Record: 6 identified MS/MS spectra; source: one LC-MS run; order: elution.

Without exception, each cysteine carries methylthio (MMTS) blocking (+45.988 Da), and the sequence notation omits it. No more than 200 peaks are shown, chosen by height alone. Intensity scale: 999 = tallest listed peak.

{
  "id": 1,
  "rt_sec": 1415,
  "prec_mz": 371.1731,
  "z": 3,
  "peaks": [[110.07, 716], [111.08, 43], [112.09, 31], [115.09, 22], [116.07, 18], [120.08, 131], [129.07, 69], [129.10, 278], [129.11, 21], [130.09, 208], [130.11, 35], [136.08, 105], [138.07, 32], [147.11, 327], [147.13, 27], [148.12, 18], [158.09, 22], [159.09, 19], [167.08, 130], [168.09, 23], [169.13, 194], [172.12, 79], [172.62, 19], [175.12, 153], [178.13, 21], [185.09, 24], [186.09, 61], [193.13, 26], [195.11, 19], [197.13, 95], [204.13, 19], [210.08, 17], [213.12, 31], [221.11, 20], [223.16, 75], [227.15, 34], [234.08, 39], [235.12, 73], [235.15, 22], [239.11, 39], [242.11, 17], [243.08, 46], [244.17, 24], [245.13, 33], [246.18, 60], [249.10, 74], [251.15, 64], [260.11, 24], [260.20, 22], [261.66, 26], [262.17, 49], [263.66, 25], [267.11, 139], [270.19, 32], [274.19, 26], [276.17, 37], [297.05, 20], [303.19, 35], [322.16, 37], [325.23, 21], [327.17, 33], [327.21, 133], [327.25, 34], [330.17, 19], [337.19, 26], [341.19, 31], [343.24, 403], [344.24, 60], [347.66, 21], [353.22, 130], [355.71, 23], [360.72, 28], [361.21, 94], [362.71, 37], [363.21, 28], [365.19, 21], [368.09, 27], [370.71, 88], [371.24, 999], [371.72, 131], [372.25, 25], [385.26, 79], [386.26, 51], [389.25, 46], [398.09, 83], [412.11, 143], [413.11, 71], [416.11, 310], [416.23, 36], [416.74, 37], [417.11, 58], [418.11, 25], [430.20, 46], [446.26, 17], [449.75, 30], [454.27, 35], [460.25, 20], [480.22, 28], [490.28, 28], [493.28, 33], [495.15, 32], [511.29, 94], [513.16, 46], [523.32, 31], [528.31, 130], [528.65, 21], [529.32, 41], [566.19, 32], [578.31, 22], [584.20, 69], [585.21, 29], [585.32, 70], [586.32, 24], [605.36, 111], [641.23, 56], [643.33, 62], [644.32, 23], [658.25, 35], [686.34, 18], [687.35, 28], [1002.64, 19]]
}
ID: EHCPAGQPVK (0.99)
Modified residues: only the fixed ones
Error: +2.2 ppm
Bond coverage: 8 of 9
Peak identities: 110.07 = imm H | 343.24 = y(3) | 147.11 = y(1) | 416.11 = b(3) | 129.10 = y(1)-H2O | 130.09 = y(1)-NH3 | 169.13 = internal PV-CO | 267.11 = b(2) | 528.31 = y(5) | 197.13 = internal PV | 511.29 = y(5)-NH3 | 398.09 = b(3)-H2O | 172.12 = y(3)^2 | 249.10 = b(2)-H2O | 129.07 = internal AG | 584.20 = b(5) | 186.09 = internal GQ | 246.18 = y(2) | 344.24 = y(3) iso1 | 417.11 = b(3) iso1 | 641.23 = b(6) | 513.16 = b(4) | 111.08 = imm H iso1 | 529.32 = y(5) iso1 | 239.11 = a(2) | 454.27 = y(4)-NH3 | 130.11 = y(1)-H2O iso1 | 495.15 = b(4)-H2O | 566.19 = b(5)-H2O | 585.21 = b(5) iso1 | 158.09 = internal GQ-CO | 325.23 = y(3)-H2O | 172.62 = y(3)^2 iso1 | 148.12 = y(1) iso1

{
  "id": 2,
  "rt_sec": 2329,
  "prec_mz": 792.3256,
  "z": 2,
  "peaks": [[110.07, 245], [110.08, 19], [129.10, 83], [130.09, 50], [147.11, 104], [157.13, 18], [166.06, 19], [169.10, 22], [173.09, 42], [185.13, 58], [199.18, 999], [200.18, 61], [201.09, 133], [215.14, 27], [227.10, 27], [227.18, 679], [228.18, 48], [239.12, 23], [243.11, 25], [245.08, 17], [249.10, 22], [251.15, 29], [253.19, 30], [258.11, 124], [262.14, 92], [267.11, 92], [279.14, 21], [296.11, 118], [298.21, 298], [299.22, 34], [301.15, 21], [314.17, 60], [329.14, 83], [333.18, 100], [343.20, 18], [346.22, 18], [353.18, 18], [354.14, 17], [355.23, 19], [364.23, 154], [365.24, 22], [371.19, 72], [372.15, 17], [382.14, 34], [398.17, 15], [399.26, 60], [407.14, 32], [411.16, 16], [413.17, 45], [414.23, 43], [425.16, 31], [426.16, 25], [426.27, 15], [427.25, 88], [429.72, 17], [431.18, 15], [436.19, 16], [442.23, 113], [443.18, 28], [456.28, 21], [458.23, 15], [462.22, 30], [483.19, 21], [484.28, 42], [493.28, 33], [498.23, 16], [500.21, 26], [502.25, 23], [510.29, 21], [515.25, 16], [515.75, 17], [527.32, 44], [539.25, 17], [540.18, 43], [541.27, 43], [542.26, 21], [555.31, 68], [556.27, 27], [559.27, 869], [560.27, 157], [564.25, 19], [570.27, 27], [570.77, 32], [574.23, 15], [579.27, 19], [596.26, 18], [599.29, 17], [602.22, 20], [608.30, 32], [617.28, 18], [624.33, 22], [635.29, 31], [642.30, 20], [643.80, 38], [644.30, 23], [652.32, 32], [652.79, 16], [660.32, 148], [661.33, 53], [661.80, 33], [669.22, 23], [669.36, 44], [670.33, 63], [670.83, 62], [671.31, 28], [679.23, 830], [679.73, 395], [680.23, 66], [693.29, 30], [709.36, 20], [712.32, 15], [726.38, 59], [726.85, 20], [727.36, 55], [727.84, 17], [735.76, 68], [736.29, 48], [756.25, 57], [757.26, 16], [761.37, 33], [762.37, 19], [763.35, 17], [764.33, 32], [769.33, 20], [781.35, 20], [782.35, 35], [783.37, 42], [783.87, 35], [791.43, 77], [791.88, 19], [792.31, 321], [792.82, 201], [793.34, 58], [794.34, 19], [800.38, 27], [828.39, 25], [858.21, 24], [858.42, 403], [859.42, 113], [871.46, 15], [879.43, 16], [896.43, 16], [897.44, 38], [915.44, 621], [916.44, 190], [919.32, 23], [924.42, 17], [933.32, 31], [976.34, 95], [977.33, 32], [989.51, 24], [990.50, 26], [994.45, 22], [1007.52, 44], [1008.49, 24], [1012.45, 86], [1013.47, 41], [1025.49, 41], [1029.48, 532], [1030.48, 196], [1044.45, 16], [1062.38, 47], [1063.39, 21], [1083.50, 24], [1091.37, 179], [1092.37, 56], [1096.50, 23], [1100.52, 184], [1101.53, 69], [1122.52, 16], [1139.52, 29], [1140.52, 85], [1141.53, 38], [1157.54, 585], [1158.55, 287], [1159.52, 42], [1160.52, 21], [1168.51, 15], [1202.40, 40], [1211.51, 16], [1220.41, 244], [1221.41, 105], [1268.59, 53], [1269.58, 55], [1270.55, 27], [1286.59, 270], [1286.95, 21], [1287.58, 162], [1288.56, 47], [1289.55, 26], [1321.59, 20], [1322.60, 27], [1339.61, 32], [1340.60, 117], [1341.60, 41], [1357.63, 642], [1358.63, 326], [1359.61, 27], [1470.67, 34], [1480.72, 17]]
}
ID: IIHEDGYSEDECK (0.99)
Modified residues: only the fixed ones
Error: +5.5 ppm
Bond coverage: 11 of 12
Peak identities: 199.18 = a(2) | 679.23 = y(11)^2 | 227.18 = b(2) | 679.73 = y(11)^2 iso1 | 110.07 = imm H | 1220.41 = y(10) | 1091.37 = y(9) | 364.23 = b(3) | 296.11 = y(2) | 1221.41 = y(10) iso1 | 147.11 = y(1) | 976.34 = y(8) | 129.10 = y(1)-H2O | 680.23 = y(11)^2 iso2 | 200.18 = a(2) iso1 | 756.25 = y(6) | 1092.37 = y(9) iso1 | 130.09 = y(1)-NH3 | 228.18 = b(2) iso1 | 540.18 = y(4) | 1202.40 = y(10)-H2O | 382.14 = internal HED | 493.28 = b(4) | 407.14 = y(3)-H2O | 608.30 = b(5) | 977.33 = y(8) iso1 | 425.16 = y(3) | 828.39 = b(7) | 919.32 = y(7) | 669.22 = y(5) | 365.24 = b(3) iso1 | 346.22 = b(3)-H2O
Probably co-isolated: IIAEGANGPTTPEADK/2 at m/z 792.40, with 262.14 = y(2) | 298.21 = b(3) | 333.18 = y(3) | 427.25 = b(4) | 484.28 = b(5) | 555.31 = b(6) | 559.27 = y(5) | 660.32 = y(6) | 669.36 = b(7) | 726.38 = b(8) | 761.37 = y(7) | 858.42 = y(8) | 915.44 = y(9) | 1029.48 = y(10) | 1100.52 = y(11) | 1157.54 = y(12) | 1286.59 = y(13) | 1357.63 = y(14)

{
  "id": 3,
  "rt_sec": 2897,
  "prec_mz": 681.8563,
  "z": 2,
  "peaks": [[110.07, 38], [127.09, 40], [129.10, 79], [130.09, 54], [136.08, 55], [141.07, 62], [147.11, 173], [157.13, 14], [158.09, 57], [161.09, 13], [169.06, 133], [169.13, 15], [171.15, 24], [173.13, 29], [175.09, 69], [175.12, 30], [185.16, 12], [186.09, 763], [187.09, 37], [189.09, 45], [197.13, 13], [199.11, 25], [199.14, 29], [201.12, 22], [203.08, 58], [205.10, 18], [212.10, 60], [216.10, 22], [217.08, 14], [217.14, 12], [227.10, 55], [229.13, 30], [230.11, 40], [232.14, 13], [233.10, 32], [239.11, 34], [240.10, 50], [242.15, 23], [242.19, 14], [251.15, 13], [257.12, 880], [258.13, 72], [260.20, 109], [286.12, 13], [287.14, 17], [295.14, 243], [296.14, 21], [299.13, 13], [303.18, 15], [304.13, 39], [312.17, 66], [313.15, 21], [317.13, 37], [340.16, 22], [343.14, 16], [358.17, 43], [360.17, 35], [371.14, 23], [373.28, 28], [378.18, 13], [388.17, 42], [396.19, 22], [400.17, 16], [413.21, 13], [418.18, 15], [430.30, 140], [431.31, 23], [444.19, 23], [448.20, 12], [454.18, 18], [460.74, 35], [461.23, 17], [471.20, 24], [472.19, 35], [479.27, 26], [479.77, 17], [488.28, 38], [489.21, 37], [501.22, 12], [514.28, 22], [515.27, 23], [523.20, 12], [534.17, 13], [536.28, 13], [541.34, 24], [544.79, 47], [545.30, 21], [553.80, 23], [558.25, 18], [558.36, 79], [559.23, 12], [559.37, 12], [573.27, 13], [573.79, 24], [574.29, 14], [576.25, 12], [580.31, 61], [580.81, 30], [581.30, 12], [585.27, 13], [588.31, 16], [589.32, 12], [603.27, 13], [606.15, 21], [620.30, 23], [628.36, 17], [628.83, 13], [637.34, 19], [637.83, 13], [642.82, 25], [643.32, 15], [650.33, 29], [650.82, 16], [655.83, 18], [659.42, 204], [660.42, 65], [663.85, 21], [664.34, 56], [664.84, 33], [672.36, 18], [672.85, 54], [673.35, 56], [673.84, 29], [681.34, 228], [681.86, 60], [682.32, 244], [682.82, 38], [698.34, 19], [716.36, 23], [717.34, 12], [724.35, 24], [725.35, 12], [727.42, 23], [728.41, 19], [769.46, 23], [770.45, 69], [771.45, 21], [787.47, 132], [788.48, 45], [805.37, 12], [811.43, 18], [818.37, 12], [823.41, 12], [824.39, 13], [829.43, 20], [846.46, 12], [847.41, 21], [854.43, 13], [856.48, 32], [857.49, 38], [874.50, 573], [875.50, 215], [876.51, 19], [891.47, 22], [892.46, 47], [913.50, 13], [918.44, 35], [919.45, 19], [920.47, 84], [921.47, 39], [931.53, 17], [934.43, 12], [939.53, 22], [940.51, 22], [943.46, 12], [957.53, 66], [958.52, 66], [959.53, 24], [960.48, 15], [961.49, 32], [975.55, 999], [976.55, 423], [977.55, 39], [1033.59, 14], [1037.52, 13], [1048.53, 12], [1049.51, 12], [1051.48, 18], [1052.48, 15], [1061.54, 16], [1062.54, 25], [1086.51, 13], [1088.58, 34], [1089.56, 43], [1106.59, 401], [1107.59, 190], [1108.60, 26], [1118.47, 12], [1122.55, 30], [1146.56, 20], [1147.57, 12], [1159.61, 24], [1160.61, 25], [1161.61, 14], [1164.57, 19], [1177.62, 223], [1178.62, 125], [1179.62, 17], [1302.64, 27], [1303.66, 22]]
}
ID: ANAMTSQTQGLLK (0.99)
Modified residues: none
Error: +0.5 ppm
Bond coverage: 10 of 12
Peak identities: 975.55 = y(9) | 257.12 = b(3) | 186.09 = b(2) | 874.50 = y(8) | 976.55 = y(9) iso1 | 1106.59 = y(10) | 1177.62 = y(11) | 875.50 = y(8) iso1 | 1107.59 = y(10) iso1 | 147.11 = y(1) | 430.30 = y(4) | 169.06 = b(2)-NH3 | 787.47 = y(7) | 1178.62 = y(11) iso1 | 260.20 = y(2) | 129.10 = y(1)-H2O | 558.36 = y(5) | 258.13 = b(3) iso1 | 175.09 = internal AM-CO | 770.45 = y(7)-NH3 | 957.53 = y(9)-H2O | 958.52 = y(9)-NH3 | 580.31 = y(11)-H2O^2 | 212.10 = internal QT-H2O | 681.86 = precursor^2 | 203.08 = internal AM | 158.09 = a(2) | 673.35 = precursor-NH3^2 | 672.85 = precursor-H2O^2 | 130.09 = y(1)-NH3 | 240.10 = b(3)-NH3 | 544.79 = y(10)-H2O^2 | 189.09 = internal TS | 1089.56 = y(10)-NH3 | 358.17 = internal QTQ | 388.17 = b(4) | 230.11 = internal QT | 977.55 = y(9) iso2 | 488.28 = y(9)^2 | 187.09 = b(2) iso1 | 489.21 = b(5) | 317.13 = internal NAM | 472.19 = b(5)-NH3 | 360.17 = a(4) | 1088.58 = y(10)-H2O | 239.11 = b(3)-H2O | 233.10 = internal MT | 580.81 = y(11)-H2O^2 iso1 | 229.13 = a(3) | 373.28 = y(3) | 1108.60 = y(10) iso2 | 479.27 = y(9)-H2O^2 | 1160.61 = y(11)-H2O iso1 | 1159.61 = y(11)-H2O | 541.34 = y(5)-NH3 | 471.20 = b(5)-H2O | 959.53 = y(9)-NH3 iso1 | 769.46 = y(7)-H2O | 371.14 = b(4)-NH3 | 553.80 = y(10)^2 | 431.31 = y(4) iso1 | 340.16 = internal QTQ-H2O | 216.10 = internal SQ | 771.45 = y(7)-NH3 iso1 | 545.30 = y(10)-H2O^2 iso1 | 637.34 = y(12)-H2O^2 | 876.51 = y(8) iso2 | 205.10 = internal MT-CO | 287.14 = internal TQG | 1179.62 = y(11) iso2 | 479.77 = y(9)-NH3^2 | 1161.61 = y(11)-H2O iso2 | 242.19 = y(2)-H2O | 161.09 = internal TS-CO | 637.83 = y(12)-H2O^2 iso1 | 576.25 = b(6) | 559.37 = y(5) iso1

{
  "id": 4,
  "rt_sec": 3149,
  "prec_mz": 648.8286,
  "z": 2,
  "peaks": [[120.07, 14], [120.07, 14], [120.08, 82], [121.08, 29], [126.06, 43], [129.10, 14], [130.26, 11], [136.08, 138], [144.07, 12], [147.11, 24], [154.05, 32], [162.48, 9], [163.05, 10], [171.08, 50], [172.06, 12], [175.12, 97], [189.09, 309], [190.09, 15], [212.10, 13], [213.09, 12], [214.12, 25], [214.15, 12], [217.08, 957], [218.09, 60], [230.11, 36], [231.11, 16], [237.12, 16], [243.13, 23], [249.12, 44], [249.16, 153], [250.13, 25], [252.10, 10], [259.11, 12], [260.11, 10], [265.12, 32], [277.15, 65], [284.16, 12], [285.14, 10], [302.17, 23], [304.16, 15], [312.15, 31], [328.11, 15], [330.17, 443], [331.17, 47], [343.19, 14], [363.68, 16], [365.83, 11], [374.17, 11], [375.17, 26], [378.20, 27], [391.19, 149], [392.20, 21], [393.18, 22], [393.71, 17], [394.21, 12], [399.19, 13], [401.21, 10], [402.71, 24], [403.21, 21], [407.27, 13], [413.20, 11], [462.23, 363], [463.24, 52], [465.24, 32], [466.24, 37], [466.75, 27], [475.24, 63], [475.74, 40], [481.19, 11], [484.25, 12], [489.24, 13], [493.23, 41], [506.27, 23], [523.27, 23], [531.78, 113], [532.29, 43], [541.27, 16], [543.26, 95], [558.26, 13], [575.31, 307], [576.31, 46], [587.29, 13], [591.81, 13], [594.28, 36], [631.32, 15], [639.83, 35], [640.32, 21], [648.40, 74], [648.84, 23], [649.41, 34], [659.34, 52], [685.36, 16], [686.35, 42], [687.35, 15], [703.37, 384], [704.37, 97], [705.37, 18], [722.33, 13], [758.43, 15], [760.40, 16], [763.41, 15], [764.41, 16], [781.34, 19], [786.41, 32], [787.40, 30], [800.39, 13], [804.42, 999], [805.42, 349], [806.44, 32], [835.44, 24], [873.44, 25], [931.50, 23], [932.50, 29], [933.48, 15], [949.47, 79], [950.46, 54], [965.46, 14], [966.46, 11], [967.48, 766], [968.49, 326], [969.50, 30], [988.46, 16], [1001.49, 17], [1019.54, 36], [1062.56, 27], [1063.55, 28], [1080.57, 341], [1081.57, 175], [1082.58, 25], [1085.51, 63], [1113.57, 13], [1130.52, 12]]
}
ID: SELYTQIASER (0.99)
Modified residues: none
Error: +5.3 ppm
Bond coverage: 9 of 10
Peak identities: 804.42 = y(7) | 217.08 = b(2) | 967.48 = y(8) | 330.17 = b(3) | 703.37 = y(6) | 462.23 = y(4) | 805.42 = y(7) iso1 | 1080.57 = y(9) | 968.49 = y(8) iso1 | 189.09 = a(2) | 575.31 = y(5) | 1081.57 = y(9) iso1 | 249.16 = internal LY-CO | 391.19 = y(3) | 136.08 = imm Y | 531.78 = y(9)-H2O^2 | 704.37 = y(6) iso1 | 175.12 = y(1) | 949.47 = y(8)-H2O | 277.15 = internal LY | 475.24 = y(8)-H2O^2 | 218.09 = b(2) iso1 | 950.46 = y(8)-H2O iso1 | 463.24 = y(4) iso1 | 331.17 = b(3) iso1 | 576.31 = y(5) iso1 | 532.29 = y(9)-H2O^2 iso1 | 686.35 = y(6)-NH3 | 493.23 = b(4) | 475.74 = y(8)-H2O^2 iso1 | 594.28 = b(5) | 230.11 = internal TQ | 639.83 = precursor-H2O^2 | 786.41 = y(7)-H2O | 265.12 = internal YT | 312.15 = b(3)-H2O | 787.40 = y(7)-NH3 | 969.50 = y(8) iso2 | 1063.55 = y(9)-NH3 | 1062.56 = y(9)-H2O | 378.20 = internal LYT | 302.17 = a(3) | 243.13 = internal EL | 392.20 = y(3) iso1 | 640.32 = precursor-H2O^2 iso1 | 393.71 = y(7)-H2O^2 | 237.12 = internal YT-CO | 685.36 = y(6)-H2O | 190.09 = a(2) iso1 | 687.35 = y(6)-NH3 iso1 | 304.16 = y(2) | 722.33 = b(6) | 212.10 = internal TQ-H2O | 484.25 = y(8)^2 | 394.21 = y(7)-H2O^2 iso1 | 374.17 = y(3)-NH3

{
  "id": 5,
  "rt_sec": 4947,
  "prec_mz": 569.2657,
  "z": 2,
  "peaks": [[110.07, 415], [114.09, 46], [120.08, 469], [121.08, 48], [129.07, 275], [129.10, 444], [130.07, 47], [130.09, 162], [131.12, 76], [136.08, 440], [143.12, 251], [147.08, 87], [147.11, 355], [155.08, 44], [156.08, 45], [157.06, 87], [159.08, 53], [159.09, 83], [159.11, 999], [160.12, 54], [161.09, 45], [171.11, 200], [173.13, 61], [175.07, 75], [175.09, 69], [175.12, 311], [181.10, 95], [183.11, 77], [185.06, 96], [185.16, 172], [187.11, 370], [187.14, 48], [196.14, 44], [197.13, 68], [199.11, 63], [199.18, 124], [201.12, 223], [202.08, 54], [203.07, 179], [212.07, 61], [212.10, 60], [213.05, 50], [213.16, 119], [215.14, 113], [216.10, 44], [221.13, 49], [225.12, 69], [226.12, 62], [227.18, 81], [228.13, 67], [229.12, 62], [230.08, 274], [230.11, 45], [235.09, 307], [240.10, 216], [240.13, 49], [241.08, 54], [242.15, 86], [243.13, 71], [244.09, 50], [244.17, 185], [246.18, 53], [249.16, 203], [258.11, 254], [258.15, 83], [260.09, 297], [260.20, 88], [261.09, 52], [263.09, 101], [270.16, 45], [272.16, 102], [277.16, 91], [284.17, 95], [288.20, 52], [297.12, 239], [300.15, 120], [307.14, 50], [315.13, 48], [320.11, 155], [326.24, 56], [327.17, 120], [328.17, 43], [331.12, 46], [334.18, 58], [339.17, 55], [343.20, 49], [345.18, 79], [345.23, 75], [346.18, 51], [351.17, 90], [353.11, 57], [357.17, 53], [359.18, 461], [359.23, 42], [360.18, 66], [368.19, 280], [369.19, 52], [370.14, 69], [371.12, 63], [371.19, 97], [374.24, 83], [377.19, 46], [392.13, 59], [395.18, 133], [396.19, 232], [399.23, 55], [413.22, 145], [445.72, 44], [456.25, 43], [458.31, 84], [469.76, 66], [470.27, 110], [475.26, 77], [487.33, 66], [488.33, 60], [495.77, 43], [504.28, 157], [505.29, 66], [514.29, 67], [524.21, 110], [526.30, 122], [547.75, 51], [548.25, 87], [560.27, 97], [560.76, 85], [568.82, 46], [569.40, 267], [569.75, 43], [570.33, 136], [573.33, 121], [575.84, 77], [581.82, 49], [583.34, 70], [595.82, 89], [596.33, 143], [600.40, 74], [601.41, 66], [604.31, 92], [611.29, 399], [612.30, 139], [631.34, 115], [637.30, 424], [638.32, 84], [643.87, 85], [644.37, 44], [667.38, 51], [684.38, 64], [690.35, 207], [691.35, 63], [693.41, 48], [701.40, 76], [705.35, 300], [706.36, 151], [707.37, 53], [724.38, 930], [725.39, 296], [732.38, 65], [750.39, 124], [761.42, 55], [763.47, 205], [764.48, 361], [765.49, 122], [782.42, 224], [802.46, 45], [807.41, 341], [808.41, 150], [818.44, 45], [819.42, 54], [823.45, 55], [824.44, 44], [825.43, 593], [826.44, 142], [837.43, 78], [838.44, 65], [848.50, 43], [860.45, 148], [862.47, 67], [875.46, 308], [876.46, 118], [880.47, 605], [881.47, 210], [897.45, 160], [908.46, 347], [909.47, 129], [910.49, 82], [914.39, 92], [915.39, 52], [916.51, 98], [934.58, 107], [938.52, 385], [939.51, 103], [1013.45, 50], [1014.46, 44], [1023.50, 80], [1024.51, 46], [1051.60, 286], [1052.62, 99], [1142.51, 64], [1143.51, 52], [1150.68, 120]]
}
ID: DNTGILECVK (0.90)
Modified residues: only the fixed ones
Error: -3.3 ppm
Bond coverage: 7 of 9
Peak identities: 129.10 = y(1)-H2O | 637.30 = y(5) | 147.11 = y(1) | 908.46 = y(8) | 807.41 = y(7) | 230.08 = b(2) | 130.09 = y(1)-NH3 | 395.18 = y(3) | 909.47 = y(8) iso1 | 750.39 = y(6) | 560.76 = precursor-NH3^2 | 370.14 = b(4)-H2O | 732.38 = y(6)-H2O | 371.12 = b(4)-NH3 | 212.07 = b(2)-H2O | 202.08 = a(2) | 246.18 = y(2) | 213.05 = b(2)-NH3 | 331.12 = b(3) | 445.72 = y(8)-H2O^2
Probably co-isolated: SVAGEIVLITGAGHGIGR/3 at m/z 569.66, with 175.12 = y(1) | 187.11 = b(2) | 258.15 = b(3) | 345.23 = y(3) | 596.33 = y(6) | 825.43 = y(9) | 938.52 = y(10) | 1051.60 = y(11) | 1150.68 = y(12)

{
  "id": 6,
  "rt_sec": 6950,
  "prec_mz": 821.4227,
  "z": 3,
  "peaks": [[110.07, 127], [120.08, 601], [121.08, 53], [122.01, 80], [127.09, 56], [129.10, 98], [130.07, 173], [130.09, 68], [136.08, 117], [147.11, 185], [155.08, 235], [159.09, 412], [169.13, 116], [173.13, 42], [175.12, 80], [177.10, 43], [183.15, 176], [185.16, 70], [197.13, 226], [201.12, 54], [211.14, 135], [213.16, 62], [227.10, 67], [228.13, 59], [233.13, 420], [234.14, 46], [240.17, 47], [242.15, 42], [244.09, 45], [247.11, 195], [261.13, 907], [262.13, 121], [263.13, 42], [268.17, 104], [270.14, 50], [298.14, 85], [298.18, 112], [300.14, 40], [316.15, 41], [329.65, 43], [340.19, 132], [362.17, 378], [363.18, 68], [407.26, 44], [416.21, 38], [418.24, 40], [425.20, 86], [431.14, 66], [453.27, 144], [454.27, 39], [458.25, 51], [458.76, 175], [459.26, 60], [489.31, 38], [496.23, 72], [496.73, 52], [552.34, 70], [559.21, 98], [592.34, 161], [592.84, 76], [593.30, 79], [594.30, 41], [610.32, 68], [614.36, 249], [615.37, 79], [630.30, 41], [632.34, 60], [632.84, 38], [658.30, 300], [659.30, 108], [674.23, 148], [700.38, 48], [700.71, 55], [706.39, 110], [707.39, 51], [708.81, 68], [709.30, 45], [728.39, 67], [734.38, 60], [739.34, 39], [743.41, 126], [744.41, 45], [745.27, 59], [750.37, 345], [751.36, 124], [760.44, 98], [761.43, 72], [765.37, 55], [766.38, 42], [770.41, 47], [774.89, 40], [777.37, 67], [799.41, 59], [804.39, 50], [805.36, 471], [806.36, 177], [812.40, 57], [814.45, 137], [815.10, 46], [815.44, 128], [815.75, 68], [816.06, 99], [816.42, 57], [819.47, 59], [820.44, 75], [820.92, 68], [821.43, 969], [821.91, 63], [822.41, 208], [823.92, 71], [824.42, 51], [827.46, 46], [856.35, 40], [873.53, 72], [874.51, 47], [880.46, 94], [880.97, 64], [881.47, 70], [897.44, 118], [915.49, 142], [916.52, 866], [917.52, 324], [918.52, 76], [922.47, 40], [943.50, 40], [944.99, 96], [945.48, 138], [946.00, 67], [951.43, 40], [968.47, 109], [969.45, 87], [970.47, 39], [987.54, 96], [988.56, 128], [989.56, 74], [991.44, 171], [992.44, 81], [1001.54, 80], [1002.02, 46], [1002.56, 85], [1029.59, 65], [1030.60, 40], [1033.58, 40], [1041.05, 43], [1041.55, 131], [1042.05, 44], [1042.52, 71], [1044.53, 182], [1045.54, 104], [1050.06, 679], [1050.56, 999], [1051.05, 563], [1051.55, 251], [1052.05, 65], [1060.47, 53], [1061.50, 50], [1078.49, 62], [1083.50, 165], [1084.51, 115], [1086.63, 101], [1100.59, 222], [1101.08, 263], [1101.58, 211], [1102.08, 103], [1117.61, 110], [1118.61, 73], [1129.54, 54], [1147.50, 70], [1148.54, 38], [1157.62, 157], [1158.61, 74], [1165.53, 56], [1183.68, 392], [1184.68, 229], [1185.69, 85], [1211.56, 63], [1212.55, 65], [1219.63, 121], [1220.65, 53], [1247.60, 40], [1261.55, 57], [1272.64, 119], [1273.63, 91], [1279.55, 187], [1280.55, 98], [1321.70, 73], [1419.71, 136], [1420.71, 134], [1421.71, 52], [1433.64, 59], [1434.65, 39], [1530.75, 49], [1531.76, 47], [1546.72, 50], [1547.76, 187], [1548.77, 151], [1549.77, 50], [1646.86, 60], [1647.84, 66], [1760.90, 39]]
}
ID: HGSYNVFWSSNPGLPLLTDMVK (0.90)
Modified residues: none
Error: +14.7 ppm
Bond coverage: 13 of 21
Peak identities: 916.52 = y(8) | 120.08 = imm F | 805.36 = b(7) | 159.09 = imm W | 1183.68 = y(11) | 917.52 = y(8) iso1 | 658.30 = b(6) | 1184.68 = y(11) iso1 | 1279.55 = b(11) | 147.11 = y(1) | 806.36 = b(7) iso1 | 458.76 = y(8)^2 | 991.44 = b(8) | 592.34 = y(11)^2 | 110.07 = imm H | 136.08 = imm Y | 706.39 = y(6) | 659.30 = b(6) iso1 | 268.17 = internal PGL | 1086.63 = y(10) | 1280.55 = b(11) iso1 | 129.10 = y(1)-H2O | 1185.69 = y(11) iso2 | 992.44 = b(8) iso1 | 593.30 = y(5) | 918.52 = y(8) iso2 | 592.84 = y(11)^2 iso1 | 496.23 = b(8)^2 | 1147.50 = b(10)-H2O | 708.81 = b(13)-NH3^2 | 130.09 = y(1)-NH3 | 815.75 = precursor-NH3^3 | 777.37 = a(7) | 1029.59 = y(9) | 1078.49 = b(9) | 819.47 = y(7) | 1433.64 = b(13) | 1261.55 = b(11)-H2O | 1165.53 = b(10) | 121.08 = imm F iso1 | 1060.47 = b(9)-H2O | 496.73 = b(8)^2 iso1 | 707.39 = y(6) iso1 | 1546.72 = b(14) | 329.65 = b(6)^2 | 630.30 = a(6) | 594.30 = y(5) iso1 | 1030.60 = y(9) iso1 | 943.50 = y(17)-H2O^2 | 1434.65 = b(13) iso1

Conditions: organism=Rattus norvegicus. Recorded for this sample: strain: BXH6 recombinant inbred; material: liver; genotype: Tuft1 nonsense mutant. Proteolysis was carried out with trypsin. Mass spectrometer Orbitrap Exploris 480, fragmentation HCD.